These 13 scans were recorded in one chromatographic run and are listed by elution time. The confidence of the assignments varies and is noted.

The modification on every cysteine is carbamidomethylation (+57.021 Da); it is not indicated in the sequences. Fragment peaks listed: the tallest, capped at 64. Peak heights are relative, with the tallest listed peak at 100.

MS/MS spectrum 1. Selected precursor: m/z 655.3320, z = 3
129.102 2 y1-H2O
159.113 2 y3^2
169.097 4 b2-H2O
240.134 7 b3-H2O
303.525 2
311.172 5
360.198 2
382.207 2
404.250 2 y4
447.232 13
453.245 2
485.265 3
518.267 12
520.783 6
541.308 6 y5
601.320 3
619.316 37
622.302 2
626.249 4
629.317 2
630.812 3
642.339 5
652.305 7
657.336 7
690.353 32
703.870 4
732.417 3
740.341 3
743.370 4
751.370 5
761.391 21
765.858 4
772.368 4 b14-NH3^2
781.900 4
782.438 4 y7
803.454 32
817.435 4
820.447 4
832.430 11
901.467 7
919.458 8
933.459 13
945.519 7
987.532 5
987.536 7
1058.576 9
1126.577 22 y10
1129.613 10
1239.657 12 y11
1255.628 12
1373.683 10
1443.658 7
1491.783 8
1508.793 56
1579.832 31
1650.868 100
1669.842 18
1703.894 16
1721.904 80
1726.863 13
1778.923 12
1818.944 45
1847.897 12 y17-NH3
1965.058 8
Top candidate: VSAESNHLSQEQLHSVAK (90%)
Cleavages seen: 6 of 17
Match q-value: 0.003
Species: Chlamydomonas reinhardtii
Neutral mass: 1962.974 Da

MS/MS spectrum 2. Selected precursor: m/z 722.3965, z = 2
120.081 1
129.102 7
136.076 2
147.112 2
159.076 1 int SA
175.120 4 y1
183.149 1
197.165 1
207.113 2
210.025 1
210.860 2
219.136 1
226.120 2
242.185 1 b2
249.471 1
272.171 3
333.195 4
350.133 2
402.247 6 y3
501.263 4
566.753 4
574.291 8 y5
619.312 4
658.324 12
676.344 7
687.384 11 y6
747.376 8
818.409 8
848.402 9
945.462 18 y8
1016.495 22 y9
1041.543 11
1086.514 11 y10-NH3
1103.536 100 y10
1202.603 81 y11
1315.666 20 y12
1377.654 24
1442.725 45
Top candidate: KLVSAEEIGDVQR (99%)
Cleavages seen: 9 of 12
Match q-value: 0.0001
Species: Chlamydomonas reinhardtii
Neutral mass: 1442.778 Da

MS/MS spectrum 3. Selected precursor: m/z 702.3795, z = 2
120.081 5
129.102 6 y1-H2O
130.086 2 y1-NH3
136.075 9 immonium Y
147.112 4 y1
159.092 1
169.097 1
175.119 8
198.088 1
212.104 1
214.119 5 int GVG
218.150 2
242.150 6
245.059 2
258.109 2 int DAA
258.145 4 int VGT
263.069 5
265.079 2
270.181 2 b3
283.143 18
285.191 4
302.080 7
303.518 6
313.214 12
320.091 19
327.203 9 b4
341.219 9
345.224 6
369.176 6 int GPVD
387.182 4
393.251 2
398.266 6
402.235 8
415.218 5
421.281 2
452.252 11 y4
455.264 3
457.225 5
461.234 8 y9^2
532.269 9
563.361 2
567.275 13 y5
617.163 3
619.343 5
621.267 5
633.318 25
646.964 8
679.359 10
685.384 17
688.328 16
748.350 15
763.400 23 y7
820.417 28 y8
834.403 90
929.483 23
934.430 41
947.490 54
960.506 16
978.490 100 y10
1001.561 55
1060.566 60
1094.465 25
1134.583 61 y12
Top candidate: IGVGVGTGPVDAAYK (99%)
Cleavages seen: 9 of 14
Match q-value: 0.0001
Species: Chlamydomonas reinhardtii
Neutral mass: 1402.744 Da

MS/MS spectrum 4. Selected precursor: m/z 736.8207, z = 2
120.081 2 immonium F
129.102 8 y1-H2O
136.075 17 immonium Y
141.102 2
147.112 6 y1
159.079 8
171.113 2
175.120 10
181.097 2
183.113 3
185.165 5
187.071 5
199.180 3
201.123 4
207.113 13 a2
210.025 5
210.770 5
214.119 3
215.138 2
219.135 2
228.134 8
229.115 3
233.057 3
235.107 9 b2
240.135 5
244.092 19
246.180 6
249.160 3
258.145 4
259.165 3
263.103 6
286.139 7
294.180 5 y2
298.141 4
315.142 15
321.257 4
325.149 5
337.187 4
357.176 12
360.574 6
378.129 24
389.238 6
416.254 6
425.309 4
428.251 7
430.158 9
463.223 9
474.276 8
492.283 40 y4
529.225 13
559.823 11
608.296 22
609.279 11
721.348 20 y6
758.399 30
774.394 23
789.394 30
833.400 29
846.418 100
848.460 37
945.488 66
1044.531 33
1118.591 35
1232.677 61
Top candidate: YASDWENDPTFK (90%)
Cleavages seen: 5 of 11
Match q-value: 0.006
Species: Chlamydomonas reinhardtii
Neutral mass: 1471.627 Da
Probably mixed in: DAGADVVGGDDLIEK (2+, m/z 737.36): b2 187.071, b3 244.092, y3 389.238, b5 430.158, b6 529.225, y7 789.394, y8 846.418, y9 945.488

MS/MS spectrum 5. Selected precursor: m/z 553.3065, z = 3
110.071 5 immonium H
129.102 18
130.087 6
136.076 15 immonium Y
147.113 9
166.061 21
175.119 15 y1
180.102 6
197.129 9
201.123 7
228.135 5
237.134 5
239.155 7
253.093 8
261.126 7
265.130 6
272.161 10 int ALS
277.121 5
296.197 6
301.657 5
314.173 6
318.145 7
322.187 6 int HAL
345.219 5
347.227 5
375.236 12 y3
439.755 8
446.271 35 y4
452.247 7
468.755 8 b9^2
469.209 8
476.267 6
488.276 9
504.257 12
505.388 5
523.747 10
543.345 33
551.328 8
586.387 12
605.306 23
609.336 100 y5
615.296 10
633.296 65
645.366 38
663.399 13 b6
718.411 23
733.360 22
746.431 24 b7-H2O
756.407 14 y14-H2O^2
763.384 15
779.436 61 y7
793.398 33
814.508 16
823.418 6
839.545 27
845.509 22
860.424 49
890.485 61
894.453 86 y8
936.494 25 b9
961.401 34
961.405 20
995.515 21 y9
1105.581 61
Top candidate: KNHALVTDGLYALSR (99%)
Cleavages seen: 8 of 14
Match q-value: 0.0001
Species: Chlamydomonas reinhardtii
Neutral mass: 1656.898 Da

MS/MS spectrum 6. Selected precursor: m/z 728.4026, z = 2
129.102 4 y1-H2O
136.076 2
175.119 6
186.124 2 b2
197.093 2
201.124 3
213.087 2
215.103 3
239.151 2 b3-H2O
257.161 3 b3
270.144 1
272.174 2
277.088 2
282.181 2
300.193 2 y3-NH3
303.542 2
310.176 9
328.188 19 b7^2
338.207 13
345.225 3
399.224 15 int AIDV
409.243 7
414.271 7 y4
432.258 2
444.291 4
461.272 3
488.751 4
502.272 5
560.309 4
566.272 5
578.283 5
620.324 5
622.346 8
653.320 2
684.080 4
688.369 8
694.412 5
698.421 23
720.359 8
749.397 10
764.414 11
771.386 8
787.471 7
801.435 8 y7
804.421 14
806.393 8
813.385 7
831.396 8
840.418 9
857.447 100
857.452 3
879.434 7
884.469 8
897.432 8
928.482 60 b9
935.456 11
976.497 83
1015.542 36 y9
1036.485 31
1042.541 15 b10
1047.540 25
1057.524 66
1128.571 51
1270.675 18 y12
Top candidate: GKAAIDVICNPLGK (90%)
Cleavages seen: 6 of 13
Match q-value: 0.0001
Species: Chlamydomonas reinhardtii
Neutral mass: 1454.791 Da

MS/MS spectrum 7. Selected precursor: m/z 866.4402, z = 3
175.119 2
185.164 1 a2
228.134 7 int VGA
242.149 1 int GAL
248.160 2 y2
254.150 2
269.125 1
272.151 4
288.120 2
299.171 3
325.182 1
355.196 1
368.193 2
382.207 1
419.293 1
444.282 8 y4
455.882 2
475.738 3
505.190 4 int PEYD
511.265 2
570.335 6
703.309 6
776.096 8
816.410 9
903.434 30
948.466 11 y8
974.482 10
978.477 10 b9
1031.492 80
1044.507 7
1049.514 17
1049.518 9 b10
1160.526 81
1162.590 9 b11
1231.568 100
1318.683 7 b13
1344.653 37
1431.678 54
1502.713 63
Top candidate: LVAYHEAGHALVGALM[Oxidation]PEYDPVTK (90%)
Cleavages seen: 7 of 23
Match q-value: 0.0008
Species: Chlamydomonas reinhardtii
Neutral mass: 2596.299 Da

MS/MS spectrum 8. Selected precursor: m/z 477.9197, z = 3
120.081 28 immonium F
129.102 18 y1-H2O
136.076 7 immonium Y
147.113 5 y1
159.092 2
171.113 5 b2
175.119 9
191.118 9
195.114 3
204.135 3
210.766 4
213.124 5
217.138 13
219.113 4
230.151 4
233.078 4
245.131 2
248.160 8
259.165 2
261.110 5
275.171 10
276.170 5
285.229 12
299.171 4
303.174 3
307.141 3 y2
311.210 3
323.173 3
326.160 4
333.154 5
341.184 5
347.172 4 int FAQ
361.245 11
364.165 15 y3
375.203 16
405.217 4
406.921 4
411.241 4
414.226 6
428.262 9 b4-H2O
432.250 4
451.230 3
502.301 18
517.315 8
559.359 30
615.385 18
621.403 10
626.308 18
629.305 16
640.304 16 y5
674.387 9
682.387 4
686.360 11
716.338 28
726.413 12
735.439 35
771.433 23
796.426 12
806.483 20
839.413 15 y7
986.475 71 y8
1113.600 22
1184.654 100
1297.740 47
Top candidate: AVFKFAQYLGCK (99%)
Cleavages seen: 7 of 11
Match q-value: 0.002
Species: Chlamydomonas reinhardtii
Neutral mass: 1430.737 Da
Probably mixed in: FANLFLTK (2+, m/z 477.28): b2 219.113, y2 248.160, b3 333.154, y3 361.245, y6 735.439, y7 806.483

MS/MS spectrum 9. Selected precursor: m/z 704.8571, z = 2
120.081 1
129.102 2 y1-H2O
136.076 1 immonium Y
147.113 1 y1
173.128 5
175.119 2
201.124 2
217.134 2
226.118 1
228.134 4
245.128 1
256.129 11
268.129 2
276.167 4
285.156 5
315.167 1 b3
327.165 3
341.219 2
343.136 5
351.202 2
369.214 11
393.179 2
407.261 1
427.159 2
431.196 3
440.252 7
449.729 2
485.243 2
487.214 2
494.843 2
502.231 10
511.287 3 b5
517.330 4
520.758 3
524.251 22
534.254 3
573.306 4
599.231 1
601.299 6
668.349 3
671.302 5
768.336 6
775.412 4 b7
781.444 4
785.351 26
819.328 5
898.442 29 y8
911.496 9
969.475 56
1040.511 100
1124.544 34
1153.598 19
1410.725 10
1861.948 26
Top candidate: KGEPVYTQTGSNK (90%)
Cleavages seen: 4 of 12
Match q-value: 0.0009
Neutral mass: 1407.700 Da

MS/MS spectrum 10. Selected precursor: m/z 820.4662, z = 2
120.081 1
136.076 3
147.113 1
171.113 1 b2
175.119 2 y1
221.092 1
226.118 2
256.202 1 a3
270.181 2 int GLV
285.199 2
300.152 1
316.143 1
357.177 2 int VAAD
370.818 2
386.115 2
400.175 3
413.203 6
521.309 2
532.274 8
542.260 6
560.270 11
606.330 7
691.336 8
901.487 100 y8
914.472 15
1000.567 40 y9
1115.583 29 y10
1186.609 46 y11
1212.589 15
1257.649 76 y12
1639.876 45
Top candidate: LGLVAADVPIVGCVTR (90%)
Cleavages seen: 7 of 15
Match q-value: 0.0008
Species: Chlamydomonas reinhardtii
Neutral mass: 1638.918 Da

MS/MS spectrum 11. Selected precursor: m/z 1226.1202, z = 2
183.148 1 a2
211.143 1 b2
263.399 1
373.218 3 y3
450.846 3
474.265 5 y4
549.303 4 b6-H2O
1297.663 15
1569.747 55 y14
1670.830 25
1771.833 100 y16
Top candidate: LPAPSTITTGNTCANFLAFTPTR (60%)
Neutral mass: 2450.226 Da

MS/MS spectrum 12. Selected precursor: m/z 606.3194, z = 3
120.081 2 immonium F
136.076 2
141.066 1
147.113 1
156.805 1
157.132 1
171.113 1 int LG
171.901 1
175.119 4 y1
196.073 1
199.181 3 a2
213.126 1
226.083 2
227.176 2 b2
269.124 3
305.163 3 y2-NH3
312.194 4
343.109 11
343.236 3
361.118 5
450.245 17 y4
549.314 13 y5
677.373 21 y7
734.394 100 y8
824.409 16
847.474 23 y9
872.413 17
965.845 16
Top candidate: LLAADEEEVLGGAVGAFR (90%)
Cleavages seen: 7 of 17
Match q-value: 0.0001
Species: Chlamydomonas reinhardtii
Neutral mass: 1815.936 Da

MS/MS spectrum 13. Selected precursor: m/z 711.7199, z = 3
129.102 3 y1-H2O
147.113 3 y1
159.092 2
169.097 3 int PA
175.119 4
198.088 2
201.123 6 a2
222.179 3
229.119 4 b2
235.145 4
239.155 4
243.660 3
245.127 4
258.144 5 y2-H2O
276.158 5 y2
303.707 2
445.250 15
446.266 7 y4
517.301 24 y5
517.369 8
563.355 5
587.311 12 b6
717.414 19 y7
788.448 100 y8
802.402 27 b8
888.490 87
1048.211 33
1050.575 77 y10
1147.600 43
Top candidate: LDSTAVSQPAIYVASLAAVEK (99%)
Cleavages seen: 10 of 20
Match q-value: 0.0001
Species: Chlamydomonas reinhardtii
Neutral mass: 2132.138 Da

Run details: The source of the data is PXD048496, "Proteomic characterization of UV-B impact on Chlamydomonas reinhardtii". The sample derives from Chlamydomonas reinhardtii. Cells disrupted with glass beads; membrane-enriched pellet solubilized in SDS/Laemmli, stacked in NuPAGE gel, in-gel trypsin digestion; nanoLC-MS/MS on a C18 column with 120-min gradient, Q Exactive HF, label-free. Recorded for this sample: material: cells, membrane-enriched pellet; treatment: control (UV-B blocked); time: 16 h; medium: High Salt Medium. Cleaved with trypsin. Instrument for these spectra: Q Exactive HF.